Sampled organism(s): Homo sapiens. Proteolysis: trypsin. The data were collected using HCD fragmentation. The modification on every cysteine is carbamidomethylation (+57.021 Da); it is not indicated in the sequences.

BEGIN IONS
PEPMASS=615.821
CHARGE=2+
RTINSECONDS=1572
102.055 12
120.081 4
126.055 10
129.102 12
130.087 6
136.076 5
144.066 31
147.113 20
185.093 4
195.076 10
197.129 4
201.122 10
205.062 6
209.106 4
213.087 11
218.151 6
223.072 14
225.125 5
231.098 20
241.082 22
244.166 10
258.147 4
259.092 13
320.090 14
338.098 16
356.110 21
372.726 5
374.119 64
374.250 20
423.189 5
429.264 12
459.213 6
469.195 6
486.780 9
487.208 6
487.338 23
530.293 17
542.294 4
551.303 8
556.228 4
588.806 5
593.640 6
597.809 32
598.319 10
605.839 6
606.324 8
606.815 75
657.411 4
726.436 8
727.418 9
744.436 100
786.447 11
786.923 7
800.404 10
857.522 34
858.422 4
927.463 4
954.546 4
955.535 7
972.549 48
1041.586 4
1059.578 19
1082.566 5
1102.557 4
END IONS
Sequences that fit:
* (ac)-ESDIEQLRAK | almost certain, 99%
Mods: acetylation on the N-terminus | Share of listed intensity explained: 71% | Protein: Rho-associated protein kinase 1 (ROCK1, Q13464) | Protein positions: 1084-1093 | Protein's organism: Homo sapiens | Precursor neutral mass: 1229.627 Da | Order taken from the database: E5-Q6
Assignments:
102.055: imm E
129.102: y(1)-H2O
130.087: y(1)-NH3
144.066: a(1)
147.113: y(1)
201.122: y(2)-NH3
218.151: y(2)
231.098: a(2)
241.082: b(2)-H2O
259.092: b(2)
356.110: b(3)-H2O
372.726: y(6)^2
374.119: b(3)
374.250: y(3)
429.264: y(7)^2
469.195: b(4)-H2O
486.780: y(8)^2
487.208: b(4)
487.338: y(4)
530.293: y(9)^2
606.815: parent-H2O^2
726.436: y(6)-H2O
727.418: y(6)-NH3
744.436: y(6)
857.522: y(7)
954.546: y(8)-H2O
955.535: y(8)-NH3
972.549: y(8)
1041.586: y(9)-H2O
1059.578: y(9)